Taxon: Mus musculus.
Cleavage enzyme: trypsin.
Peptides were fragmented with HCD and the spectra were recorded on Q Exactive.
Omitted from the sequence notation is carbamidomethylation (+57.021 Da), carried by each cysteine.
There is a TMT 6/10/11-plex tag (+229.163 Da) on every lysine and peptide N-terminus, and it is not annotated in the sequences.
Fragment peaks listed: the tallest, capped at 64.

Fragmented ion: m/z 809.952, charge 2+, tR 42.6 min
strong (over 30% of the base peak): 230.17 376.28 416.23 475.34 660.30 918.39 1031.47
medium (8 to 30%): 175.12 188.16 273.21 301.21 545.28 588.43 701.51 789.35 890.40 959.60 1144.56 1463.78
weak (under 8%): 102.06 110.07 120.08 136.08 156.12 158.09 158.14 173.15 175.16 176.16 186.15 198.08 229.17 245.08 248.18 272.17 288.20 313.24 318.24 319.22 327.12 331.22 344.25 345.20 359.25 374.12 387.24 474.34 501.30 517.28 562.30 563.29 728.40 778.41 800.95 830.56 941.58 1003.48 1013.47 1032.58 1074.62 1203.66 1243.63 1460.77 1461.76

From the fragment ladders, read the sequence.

Precursor neutral mass is 1617.889 Da (m/z 809.952, charge state 2+).

From a start of water plus a proton (19.018), the y ions read from the C-terminal end:
y1 376.28: +357.26 = K(+229.16)
y2 475.34: +99.06 = V
y3 588.43: +113.09 = L/I
y4 701.51: +113.08 = L/I
y5 830.56: +129.05 = E
y6 959.60: +129.04 = E
y7 1074.62: +115.02 = D
y8 1203.66: +129.04 = E
Last y ion to whole peptide (MH+): 415.24 = a gap that could be W, or A + D, or E + G, after taking off the terminal +229.16

b ions in order from the N-terminus, measured from a proton (1.007):
b1 301.21: +300.20 = A with the terminal +229.16
b2 416.23: +115.02 = D
b3 545.28: +129.05 = E
b4 660.30: +115.02 = D
b5 789.35: +129.05 = E
b6 918.39: +129.04 = E
b7 1031.47: +113.08 = L/I
b8 1144.56: +113.09 = L/I
b9 1243.63: +99.07 = V
MH+ minus water minus the last b ion: 357.26 = K(+229.16)

Peptide matched to the spectrum: ADEDEEIIVK, computed mass 1617.887 Da. The ladders do not distinguish L from I.

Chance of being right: 99%
Peak annotations: 102.06 [Imm-E]; 230.17 [tag ion]; 245.08 [int(DE)]; 273.21 [a1+]; 301.21 [b1+]; 359.25 [y1-NH3+]; 374.12 [int(EDE)]; 376.28 [y1+]; 416.23 [b2+]; 475.34 [y2+]; 517.28 [a3+]; 545.28 [b3+]; 588.43 [y3+]; 660.30 [b4+]; 701.51 [y4+]; 789.35 [b5+]; 800.95 [p-H2O++]; 830.56 [y5+]; 890.40 [a6+]; 918.39 [b6+]; 941.58 [y6-H2O+]; 959.60 [y6+]; 1003.48 [a7+]; 1013.47 [b7-H2O+]; 1031.47 [b7+]; 1074.62 [y7+]; 1144.56 [b8+]; 1203.66 [y8+]; 1243.63 [b9+]